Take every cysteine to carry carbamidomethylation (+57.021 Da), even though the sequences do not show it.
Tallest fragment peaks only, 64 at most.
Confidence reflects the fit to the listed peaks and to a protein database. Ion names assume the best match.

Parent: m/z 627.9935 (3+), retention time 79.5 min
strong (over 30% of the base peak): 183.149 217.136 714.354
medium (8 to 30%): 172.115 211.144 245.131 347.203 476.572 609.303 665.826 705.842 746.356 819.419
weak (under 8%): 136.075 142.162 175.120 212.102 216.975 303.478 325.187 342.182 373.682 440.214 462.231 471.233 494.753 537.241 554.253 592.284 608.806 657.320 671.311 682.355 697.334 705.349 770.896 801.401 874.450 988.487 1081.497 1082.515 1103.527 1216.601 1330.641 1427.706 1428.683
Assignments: 175.120: y1 +R, 347.203: y3 +TA, 462.231: y4 +D, 609.303: y5 +F, 746.356: y6 +H, 373.682: y6^2, 874.450: y7 +K, 988.487: y8 +N, 494.753: y8^2, 1103.527: y9 +D, 1216.601: y10 +L, 608.806: y10^2, 1330.641: y11 +N, 665.826: y11^2, 1427.706: y12 +P, 714.354: y12^2, 770.896: y13^2 +I, 819.419: y14^2 +P, 245.131: b2 +ML, 342.182: b3 +P, 657.320: y11-NH3^2, 705.349: y12-H2O^2, 705.842: y12-NH3^2, 217.136: a2, 183.149: internal-LP-CO, 211.144: internal-LP, 212.102: internal-PN, 325.187: internal-IPN, 440.214: internal-PNLD, 554.253: internal-PNLDN, 682.355: internal-PNLDNK
Possible identities:
1) MLPIPNLDNKHFDTAR (prob. 99%)
Elemental formula: C83H132N24O24S; Theoretical neutral mass: 1880.9567 Da; Matched intensity: 86%; Backbone bonds with an ion: 13 of 15; Source protein: Manganese (Mn) catalase (BATR1942_04810, A0ABM5LVJ7); Observed mass: 1880.959 Da

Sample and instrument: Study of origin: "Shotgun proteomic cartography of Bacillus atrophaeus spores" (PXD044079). Organism(s): Bacillus atrophaeus ATCC 9372. Protein digestion was performed with trypsin. Source instrument: Q Exactive HF.